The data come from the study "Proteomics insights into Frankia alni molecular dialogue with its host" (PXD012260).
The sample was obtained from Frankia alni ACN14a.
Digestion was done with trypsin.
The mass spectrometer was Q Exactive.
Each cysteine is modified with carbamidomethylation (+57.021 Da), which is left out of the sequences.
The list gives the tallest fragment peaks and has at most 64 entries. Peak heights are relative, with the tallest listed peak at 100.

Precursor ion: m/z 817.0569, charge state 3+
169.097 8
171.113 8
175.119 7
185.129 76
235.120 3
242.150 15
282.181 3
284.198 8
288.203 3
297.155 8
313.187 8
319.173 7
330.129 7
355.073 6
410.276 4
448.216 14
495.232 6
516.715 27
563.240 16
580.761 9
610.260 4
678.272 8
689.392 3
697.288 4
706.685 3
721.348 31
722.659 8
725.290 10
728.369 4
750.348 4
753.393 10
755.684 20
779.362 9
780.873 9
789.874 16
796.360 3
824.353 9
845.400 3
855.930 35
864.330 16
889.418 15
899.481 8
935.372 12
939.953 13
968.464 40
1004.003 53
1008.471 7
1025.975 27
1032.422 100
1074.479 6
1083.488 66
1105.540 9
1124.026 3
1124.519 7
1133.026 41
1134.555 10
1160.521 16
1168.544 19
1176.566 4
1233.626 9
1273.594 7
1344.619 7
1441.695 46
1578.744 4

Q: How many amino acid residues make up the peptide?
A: The peptide is 24 residues long.

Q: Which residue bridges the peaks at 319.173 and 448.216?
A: The residue mass of glutamate (E) is 129.043, which matches the gap of 129.043.

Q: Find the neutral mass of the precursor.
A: Take the m/z, subtract 1.00728, multiply what remains by 3, and you get 2448.149 Da.

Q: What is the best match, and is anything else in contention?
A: IAVDDGTAQHPALKPAGEDDESGR
Match confidence: 99%

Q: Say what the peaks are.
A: {"169.10": "PA internal", "171.11": "AV internal", "175.12": "y1", "185.13": "b2", "235.12": "HP internal", "282.18": "PAL internal", "284.20": "b3", "319.17": "y3", "330.13": "VDD internal", "410.28": "PALK internal", "448.22": "y4", "516.72": "y10++", "563.24": "y5", "580.76": "y11++", "678.27": "y6", "721.35": "y14++", "722.66": "y21+++", "755.68": "y22+++", "779.36": "y23+++", "780.87": "y15-H2O++", "789.87": "y15++", "845.40": "y16-NH3++", "864.33": "y8", "935.37": "y9", "939.95": "y18++", "968.46": "y19++", "1008.47": "b10", "1025.98": "y20++", "1032.42": "y10", "1074.48": "y21-H2O++", "1083.49": "y21++", "1105.54": "b11", "1124.03": "y22-H2O++", "1124.52": "y22-NH3++", "1133.03": "y22++", "1160.52": "y11", "1168.54": "y23++", "1176.57": "b12", "1273.59": "y12", "1441.70": "y14", "1578.74": "y15"}